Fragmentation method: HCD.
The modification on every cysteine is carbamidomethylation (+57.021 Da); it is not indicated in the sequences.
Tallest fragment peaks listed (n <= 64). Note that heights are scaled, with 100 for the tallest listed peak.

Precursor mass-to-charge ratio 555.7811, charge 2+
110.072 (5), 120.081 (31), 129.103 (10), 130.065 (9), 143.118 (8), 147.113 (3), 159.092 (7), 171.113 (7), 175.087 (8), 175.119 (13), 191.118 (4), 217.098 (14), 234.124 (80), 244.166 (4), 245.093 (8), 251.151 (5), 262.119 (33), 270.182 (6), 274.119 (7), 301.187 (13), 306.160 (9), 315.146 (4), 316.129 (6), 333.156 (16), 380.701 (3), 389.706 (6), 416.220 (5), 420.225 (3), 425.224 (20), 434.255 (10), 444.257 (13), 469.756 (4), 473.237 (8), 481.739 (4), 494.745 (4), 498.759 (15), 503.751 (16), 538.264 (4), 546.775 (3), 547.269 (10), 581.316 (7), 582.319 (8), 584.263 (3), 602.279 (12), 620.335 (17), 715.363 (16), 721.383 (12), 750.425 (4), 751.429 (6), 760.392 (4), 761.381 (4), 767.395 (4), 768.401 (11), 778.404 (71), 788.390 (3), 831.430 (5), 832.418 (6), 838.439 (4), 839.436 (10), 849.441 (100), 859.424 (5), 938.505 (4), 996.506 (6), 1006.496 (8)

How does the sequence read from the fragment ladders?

Precursor m/z 555.7811, charge 2+, neutral mass 1109.548 Da.

Starting from water plus a proton (19.018), the y series reads from the C-terminus:
y1 175.119: +156.101 = R
y2 306.160: +131.041 = M
y3 434.255: +128.095 = K
y4 620.335: +186.080 = W
y5 721.383: +101.048 = T
y6 778.404: +57.021 = G
y7 849.441: +71.037 = A
y8 996.506: +147.065 = F
What remains between the final y ion and the whole peptide (MH+)? 114.05 = N

b series, read from the N-terminus, beginning at a proton (1.007):
b2 262.119: +261.112 = a gap that may be F + N (this step gives no order)
b3 333.156: +71.037 = A

Matched peptide: NFAGTWKMR. Calculated mass: 1109.544 Da.

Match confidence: very strong, 99%
Fragment annotation: 175.119 = y1 | 306.160 = y2 | 434.255 = y3 | 620.335 = y4 | 721.383 = y5 | 778.404 = y6 | 389.706 = y6^2 | 849.441 = y7 | 425.224 = y7^2 | 996.506 = y8 | 498.759 = y8^2 | 262.119 = b2 | 333.156 = b3 | 760.392 = y6-H2O | 761.381 = y6-NH3 | 380.701 = y6-H2O^2 | 831.430 = y7-H2O | 832.418 = y7-NH3 | 416.220 = y7-H2O^2 | 245.093 = b2-NH3 | 315.146 = b3-H2O | 316.129 = b3-NH3 | 234.124 = a2 | 546.775 = precursor-H2O^2 | 547.269 = precursor-NH3^2 | 120.081 = imm(F) | 159.092 = imm(W)